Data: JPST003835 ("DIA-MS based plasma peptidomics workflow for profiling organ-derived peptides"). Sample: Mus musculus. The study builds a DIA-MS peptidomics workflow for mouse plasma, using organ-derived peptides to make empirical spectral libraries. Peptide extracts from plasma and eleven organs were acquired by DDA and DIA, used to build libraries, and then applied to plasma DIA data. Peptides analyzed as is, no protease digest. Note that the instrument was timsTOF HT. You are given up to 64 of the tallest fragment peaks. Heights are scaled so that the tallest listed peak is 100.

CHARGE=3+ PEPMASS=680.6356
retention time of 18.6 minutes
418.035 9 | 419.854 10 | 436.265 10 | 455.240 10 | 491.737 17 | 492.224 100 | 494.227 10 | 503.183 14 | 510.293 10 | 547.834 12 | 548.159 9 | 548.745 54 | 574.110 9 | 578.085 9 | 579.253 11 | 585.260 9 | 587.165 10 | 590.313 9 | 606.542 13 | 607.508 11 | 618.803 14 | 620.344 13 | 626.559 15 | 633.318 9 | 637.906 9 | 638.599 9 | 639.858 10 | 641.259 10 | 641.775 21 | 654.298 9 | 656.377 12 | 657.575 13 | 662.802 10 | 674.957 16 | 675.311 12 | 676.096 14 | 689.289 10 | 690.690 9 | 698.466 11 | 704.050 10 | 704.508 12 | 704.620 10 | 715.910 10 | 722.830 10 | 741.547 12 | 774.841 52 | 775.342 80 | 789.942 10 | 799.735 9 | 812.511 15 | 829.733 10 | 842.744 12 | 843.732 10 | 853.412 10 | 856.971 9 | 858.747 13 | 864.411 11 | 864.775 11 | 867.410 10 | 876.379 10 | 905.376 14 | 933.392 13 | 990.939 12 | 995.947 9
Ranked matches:
  RYGDFRADDADEFGYSR, 90%
Mods: none
Chemical formula: C88H122N26O31
Calculated mass: 2038.8769 Da
Error: +3.9 ppm
Explained intensity: 35%
Cleavages seen: 4 of 16
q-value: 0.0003
Organism: Mus musculus
Annotated peaks: y13(2+) (774.841) | b4 (492.224) | b9(2+) (548.745) | b11(2+) (641.775) | b16(2+) (933.392) | p-17(3+) (674.957) | y13(2+) 13C (775.342)